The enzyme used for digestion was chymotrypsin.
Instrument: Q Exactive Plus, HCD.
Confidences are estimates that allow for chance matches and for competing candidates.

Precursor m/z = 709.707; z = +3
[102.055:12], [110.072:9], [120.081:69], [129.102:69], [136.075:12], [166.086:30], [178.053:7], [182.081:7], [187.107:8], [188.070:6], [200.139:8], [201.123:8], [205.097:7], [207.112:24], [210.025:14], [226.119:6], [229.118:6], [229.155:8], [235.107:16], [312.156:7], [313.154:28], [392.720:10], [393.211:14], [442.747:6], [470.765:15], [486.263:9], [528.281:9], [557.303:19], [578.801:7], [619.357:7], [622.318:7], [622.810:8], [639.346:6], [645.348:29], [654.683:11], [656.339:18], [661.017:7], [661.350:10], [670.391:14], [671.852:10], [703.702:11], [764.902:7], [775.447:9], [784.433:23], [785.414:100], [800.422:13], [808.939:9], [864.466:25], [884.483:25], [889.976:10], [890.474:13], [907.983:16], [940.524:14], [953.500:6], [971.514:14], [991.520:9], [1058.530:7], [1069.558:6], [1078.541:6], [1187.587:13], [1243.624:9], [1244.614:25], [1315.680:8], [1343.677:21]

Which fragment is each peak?
166.086 is y1; 313.154 is y2; 528.281 is y4; 656.339 is y6; 784.433 is y7; 392.720 is y7^2+; 940.524 is y9; 470.765 is y9^2+; 1069.558 is y10; 578.801 is y11^2+; 1243.624 is y12; 622.318 is y12^2+; 671.852 is y13^2+; 557.303 is b5; 670.391 is b6; 785.414 is b7; 393.211 is b7^2+; 884.483 is b8; 442.747 is b8^2+; 971.514 is b9; 486.263 is b9^2+; 1187.587 is b11; 1244.614 is b12; 622.810 is b12^2+; 1343.677 is b13; 764.902 is b15^2+; 800.422 is b16^2+; 864.466 is b17^2+; 907.983 is b18^2+; 953.500 is b9-H2O; 1315.680 is a13; 703.702 is prec-H2O^3+; 187.107 is internal-VS; 200.139 is internal-AK; 201.123 is internal-LS; 207.112 is internal-SF-CO; 229.118 is internal-ID; 235.107 is internal-SF; 102.055 is imm. E; 120.081 is imm. F

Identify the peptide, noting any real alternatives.
1. ARLSEIDVSSEGVKGAKSFF (secure)

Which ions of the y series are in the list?
y1, y2, y4, y6, y7, y9, y10, y11, y12 and y13.

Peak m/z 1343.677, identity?
m/z 1343.677 represents b13, namely the first 13 residues (ARLSEIDVSSEGV), charge 1+.

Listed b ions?
b5, b6, b7, b8, b9, b11, b12, b13, b15, b16, b17 and b18.